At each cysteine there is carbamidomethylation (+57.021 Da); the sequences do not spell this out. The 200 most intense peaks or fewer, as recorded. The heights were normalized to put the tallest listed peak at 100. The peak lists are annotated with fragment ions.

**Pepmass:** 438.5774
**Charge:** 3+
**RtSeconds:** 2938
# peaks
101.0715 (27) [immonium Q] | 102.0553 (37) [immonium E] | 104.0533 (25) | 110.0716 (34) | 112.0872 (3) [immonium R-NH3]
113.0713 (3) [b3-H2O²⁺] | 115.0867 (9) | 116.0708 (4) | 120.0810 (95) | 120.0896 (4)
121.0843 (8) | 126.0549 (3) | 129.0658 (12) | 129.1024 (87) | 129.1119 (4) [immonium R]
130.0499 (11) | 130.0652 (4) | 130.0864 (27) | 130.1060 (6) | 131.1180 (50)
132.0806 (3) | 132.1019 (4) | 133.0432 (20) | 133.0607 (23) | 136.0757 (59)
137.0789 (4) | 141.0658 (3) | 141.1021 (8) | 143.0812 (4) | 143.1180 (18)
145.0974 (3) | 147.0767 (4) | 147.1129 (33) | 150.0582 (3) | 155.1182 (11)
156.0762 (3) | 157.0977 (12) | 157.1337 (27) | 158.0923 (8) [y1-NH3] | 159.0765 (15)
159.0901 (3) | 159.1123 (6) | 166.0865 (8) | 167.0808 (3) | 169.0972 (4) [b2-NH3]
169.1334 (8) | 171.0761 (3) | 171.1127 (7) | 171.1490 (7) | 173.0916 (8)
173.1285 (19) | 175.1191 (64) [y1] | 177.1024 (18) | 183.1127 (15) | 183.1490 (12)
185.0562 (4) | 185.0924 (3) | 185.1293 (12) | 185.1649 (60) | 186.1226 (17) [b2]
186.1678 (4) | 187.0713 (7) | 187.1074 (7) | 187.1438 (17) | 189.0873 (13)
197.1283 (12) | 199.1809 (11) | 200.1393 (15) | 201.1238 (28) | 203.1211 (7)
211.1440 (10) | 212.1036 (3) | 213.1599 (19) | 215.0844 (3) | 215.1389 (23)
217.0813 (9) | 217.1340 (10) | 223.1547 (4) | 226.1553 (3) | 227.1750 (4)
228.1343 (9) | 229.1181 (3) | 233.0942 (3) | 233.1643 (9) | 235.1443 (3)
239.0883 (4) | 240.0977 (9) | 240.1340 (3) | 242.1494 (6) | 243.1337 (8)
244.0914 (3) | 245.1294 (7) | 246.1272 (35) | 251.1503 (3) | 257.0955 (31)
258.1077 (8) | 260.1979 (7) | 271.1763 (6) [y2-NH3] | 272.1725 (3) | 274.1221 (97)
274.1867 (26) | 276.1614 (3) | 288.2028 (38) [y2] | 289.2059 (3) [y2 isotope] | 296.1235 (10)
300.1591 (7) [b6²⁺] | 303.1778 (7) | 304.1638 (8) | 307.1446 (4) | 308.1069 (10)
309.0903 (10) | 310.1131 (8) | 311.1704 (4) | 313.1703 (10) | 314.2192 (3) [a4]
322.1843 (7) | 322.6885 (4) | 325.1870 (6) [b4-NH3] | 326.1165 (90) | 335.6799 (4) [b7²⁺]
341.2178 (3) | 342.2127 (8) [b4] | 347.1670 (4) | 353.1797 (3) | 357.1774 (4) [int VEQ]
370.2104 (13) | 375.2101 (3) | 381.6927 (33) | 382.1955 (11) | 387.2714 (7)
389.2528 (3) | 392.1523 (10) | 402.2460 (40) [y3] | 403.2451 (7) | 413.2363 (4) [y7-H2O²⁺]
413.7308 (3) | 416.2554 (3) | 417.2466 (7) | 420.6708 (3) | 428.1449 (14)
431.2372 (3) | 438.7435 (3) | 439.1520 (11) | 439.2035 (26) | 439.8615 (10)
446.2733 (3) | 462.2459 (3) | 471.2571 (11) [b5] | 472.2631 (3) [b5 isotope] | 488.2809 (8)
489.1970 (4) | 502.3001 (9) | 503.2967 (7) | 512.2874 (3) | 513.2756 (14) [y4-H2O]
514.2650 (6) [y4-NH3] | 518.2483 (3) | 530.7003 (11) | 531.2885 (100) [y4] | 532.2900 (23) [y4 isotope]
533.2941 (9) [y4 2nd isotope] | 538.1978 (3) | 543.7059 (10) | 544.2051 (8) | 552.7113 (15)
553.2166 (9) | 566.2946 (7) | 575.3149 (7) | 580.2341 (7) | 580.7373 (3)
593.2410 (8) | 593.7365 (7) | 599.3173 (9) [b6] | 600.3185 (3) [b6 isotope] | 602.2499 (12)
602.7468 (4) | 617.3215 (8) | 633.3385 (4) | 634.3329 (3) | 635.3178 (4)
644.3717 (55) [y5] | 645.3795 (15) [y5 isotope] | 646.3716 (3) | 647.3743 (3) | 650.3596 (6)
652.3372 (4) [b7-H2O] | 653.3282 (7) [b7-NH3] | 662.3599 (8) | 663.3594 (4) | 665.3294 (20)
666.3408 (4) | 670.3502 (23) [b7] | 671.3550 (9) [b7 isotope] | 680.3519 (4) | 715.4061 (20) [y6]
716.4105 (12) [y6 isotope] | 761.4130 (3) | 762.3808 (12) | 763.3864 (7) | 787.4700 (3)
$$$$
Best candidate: GKGVEQALENIR
Assignment confidence: 99%
Mods: none
Calculated mass: 1312.7099 Da
Intensity explained: 24%
Backbone bonds with an ion: 9 of 11
Protein: phosphopyruvate hydratase (GL50803_0011118, E2RTS6)
Taxon: Giardia intestinalis
Neutral mass: 1312.710 Da
Stretches of unproven order: G1-K2, G3-V4

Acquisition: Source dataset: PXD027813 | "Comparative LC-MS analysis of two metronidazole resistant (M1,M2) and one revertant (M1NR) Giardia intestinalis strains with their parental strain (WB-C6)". Derived from Giardia lamblia ATCC 50803. Conditions of this sample: material: trophozoite cells; medium: TYI-S-33; strain: WB-C6; genotype: parental, metronidazole sensitive. The proteins were cleaved with trypsin. Instrument: Q Exactive Plus, HCD.